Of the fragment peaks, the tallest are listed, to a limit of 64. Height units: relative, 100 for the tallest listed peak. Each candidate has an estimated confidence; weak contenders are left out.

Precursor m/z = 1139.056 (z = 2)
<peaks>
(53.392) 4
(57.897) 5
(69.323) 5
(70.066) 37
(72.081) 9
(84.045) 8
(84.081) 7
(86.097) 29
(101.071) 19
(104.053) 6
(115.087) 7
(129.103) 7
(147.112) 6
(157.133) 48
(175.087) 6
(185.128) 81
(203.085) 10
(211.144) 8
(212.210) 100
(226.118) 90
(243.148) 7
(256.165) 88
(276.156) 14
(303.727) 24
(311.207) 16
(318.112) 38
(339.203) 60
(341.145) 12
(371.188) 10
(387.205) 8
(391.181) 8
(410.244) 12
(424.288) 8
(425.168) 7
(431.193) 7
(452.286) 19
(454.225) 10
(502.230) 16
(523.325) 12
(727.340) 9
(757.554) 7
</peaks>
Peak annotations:
y1 +K 147.112
y2 +E 276.156
y3 +D 391.181
b2 +AL 185.128
b3 +A 256.165
b4 +M 387.205
b5 +D 502.230
b7 +PQ 727.340
y1-H2O 129.103
a2 157.133
internal AMD 318.112
internal PQI 339.203
internal DPQ 341.145
internal LAMD 431.193
internal PQII 452.286
internal DPQI 454.225
internal PQIIA 523.325
imm P 70.066
imm E-H2O 84.045
imm K-NH3 84.081
imm L/I 86.097
imm Q 101.071
imm M 104.053
Leading candidate: ALAMDPQIIAYDEPTSGLDEK
P(correct): 0.90
Modifications: none | Monoisotopic mass: 2276.0882 Da | Intensity explained: 62% | Bonds covered: 8 of 20 | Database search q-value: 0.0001 | Source protein: ATPase component (GlnQ) (FTRO_0013710, A0A3F3GZ43) | Observed mass: 2276.097 Da

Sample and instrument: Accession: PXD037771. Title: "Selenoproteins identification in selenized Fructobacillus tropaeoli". The origin of the sample is Fructobacillus tropaeoli. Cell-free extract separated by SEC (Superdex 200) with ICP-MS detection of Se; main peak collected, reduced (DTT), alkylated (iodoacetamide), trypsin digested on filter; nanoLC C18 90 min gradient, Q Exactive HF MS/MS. Conditions of this sample: strain: CRL 2034; material: cell-free extract; medium: MRSf; time: 24 h growth; extract: size-exclusion chromatography selenium peak fraction, trypsin digest. Peptides were generated by digestion with trypsin. Measured on Q Exactive HF (HCD).